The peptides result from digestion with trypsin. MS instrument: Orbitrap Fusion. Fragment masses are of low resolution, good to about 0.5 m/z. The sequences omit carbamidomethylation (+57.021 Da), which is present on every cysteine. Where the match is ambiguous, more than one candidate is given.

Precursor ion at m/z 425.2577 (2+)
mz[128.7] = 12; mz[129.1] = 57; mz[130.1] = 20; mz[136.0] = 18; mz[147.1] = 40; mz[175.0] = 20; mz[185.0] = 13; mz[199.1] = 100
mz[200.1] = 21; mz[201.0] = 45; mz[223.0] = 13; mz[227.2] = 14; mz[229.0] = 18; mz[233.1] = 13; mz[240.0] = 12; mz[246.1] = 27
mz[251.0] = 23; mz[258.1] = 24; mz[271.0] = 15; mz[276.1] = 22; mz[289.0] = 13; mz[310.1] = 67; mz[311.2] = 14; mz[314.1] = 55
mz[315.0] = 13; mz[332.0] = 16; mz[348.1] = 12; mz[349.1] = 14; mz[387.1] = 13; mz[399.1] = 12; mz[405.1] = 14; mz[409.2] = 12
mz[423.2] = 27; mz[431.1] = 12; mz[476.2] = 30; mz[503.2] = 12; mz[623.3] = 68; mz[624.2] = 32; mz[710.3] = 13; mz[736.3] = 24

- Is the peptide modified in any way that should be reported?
  No modifications to list.

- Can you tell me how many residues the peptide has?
  A total of 7 residues.

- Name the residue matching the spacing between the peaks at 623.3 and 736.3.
  Gap: 113.0 | Match: leucine or isoleucine (L/I) | Residue mass: 113.1

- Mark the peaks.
  y1 +K 147.1
y2 +Y 310.1
y3 +I 423.2
y5 +AE 623.3
y6 +I 736.3
b2 +LI 227.2
y1-H2O 129.1
y3-H2O 405.1
b4-H2O 409.2
a2 199.1
immonium Y 136.0
y5+i 624.2

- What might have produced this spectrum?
  LIAEIYK (near certain)

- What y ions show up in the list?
  y1, y2, y3, y5 and y6.

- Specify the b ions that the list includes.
  b2.